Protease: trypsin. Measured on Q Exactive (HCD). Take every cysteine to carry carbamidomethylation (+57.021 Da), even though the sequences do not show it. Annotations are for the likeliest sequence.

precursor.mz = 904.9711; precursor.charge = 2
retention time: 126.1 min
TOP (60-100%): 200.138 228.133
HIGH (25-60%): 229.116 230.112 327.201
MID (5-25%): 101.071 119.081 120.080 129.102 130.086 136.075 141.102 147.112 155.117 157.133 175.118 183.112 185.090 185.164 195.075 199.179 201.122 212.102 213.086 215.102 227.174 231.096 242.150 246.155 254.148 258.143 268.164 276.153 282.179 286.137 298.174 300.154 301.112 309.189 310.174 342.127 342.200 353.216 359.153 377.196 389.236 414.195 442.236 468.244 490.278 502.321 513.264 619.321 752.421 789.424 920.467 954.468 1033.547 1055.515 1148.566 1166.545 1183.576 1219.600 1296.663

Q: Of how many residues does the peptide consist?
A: Number of residues: 16.

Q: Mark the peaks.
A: 147.112 y1 +K, 276.153 y2 +E, 389.236 y3 +L, 502.321 y4 +I, 752.421 y6 +SY, 954.468 y8 +SD, 1055.515 y9 +T, 1183.576 y10 +Q, 1296.663 y11 +L, 228.133 b2 +NL, 327.201 b3 +V, 513.264 b5 +DA, 129.102 y1-H2O, 130.086 y1-NH3, 258.143 y2-H2O, 1166.545 y10-NH3, 309.189 b3-H2O, 310.174 b3-NH3, 200.138 a2, 199.179 int IL-CO, 212.102 int QT-H2O, 215.102 int VD, 227.174 int IL, 230.112 int QT, 242.150 int LQ, 286.137 int VDA, 300.154 int DAL, 101.071 imm Q, 136.075 imm Y

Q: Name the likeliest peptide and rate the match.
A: NLVDALQTSDSYILEK
Confidence: very strong
Alternative assignments: -

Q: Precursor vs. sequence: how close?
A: m/z (calc) = 904.9675; error = +4.0 ppm.